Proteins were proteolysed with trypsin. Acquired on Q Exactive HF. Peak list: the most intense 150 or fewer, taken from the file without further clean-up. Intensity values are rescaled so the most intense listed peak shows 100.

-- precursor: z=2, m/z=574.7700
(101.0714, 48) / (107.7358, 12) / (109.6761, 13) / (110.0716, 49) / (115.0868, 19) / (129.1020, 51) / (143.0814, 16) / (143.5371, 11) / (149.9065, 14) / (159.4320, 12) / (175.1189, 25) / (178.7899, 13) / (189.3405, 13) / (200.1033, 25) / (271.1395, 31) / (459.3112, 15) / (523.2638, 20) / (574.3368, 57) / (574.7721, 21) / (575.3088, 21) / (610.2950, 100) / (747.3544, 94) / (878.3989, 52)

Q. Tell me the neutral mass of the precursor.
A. A neutral mass of 1147.525 Da follows from (m/z − 1.00728) × 2.

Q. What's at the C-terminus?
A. Arginine, i.e. R.

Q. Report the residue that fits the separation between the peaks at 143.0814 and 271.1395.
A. The separation is 128.0581, consistent with glutamine (Q) at residue mass 128.0586.

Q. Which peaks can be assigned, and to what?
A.
175.1189: y1 +R
523.2638: y4 +GYQ
610.2950: y5 +S
747.3544: y6 +H
878.3989: y7 +M
143.0814: b2 +AA
271.1395: b3 +Q
115.0868: a2
200.1033: AQ internal
101.0714: imm(Q)
110.0716: imm(H)

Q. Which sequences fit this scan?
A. AAQMHSGYQR - firm

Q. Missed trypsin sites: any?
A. It has none.

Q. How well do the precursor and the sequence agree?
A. The theoretical m/z is 574.7669, which gives an error of +5.4 ppm.

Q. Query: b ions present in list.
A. b2 and b3.

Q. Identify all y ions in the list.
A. y1, y4, y5, y6 and y7.